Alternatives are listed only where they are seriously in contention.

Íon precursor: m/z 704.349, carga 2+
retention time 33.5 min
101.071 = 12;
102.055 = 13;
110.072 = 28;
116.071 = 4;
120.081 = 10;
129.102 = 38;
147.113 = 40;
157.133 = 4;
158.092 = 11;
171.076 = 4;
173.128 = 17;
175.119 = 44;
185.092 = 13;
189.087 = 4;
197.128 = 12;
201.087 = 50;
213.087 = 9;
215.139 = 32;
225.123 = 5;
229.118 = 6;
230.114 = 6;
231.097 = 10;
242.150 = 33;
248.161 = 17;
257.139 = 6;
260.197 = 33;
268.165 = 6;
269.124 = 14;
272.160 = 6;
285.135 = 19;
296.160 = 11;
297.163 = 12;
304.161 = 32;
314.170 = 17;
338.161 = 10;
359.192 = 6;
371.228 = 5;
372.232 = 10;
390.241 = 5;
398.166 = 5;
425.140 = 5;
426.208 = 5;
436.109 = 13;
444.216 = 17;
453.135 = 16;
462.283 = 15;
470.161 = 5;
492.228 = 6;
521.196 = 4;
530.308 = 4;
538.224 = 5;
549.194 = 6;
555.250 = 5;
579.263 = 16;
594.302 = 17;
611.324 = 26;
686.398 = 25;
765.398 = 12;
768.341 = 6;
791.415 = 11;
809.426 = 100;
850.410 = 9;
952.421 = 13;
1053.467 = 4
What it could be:
* GAILTGQSTSDETK (confident, 99%)
Molecular formula: C57H98N16O25 | Intensity explained: 20% | Precursor neutral mass: 1406.683 Da | Stretches of unproven order: G1-I3, G6-T9, D11-E12
Annotation: 101.071: a2; 102.055: imm E; 129.102: y1-H2O; 147.113: y1; 242.150: b3; 248.161: y2; 359.192: y3-H2O; 492.228: y4; 579.263: y5; 952.421: y9; 1053.467: y10

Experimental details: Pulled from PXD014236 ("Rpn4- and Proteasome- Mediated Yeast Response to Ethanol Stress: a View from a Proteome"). The sample analysed here came from Saccharomyces cerevisiae. Sample conditions: medium: YPD. Peptides were generated by digestion with trypsin. Data were collected on Q Exactive HF.